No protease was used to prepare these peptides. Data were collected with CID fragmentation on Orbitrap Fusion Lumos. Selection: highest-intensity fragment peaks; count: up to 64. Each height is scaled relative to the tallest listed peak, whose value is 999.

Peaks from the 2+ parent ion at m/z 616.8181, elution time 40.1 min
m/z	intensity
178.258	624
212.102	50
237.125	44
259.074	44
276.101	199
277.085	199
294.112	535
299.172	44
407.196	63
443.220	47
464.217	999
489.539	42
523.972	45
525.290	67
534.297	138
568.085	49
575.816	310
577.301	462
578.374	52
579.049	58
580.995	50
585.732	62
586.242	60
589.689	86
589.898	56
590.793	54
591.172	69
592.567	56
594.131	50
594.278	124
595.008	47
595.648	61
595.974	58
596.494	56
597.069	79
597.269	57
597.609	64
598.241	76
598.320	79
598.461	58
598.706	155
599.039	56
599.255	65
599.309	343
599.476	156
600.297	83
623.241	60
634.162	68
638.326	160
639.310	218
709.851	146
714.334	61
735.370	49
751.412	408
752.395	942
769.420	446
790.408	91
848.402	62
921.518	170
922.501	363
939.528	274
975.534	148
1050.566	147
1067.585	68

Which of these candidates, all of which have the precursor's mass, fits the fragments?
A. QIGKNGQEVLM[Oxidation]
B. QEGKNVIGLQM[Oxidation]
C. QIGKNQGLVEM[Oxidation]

Option B. In terms of matched b and y ions, the counts are 4 for A, 11 for B and 3 for C.

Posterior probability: 99%
Marked peaks: 294.11 = y2; 407.20 = y3; 464.22 = y4; 577.30 = y5; 790.41 = y7; 975.53 = y9; 443.22 = b4; 769.42 = b7; 939.53 = b9; 1067.59 = b10; 534.30 = b10^2+; 276.10 = y2-18; 277.09 = y2-17; 638.33 = b6-18; 639.31 = b6-17; 751.41 = b7-18; 752.40 = b7-17; 921.52 = b9-18; 922.50 = b9-17; 1050.57 = b10-17; 525.29 = b10-18^2+; 299.17 = int. GLQ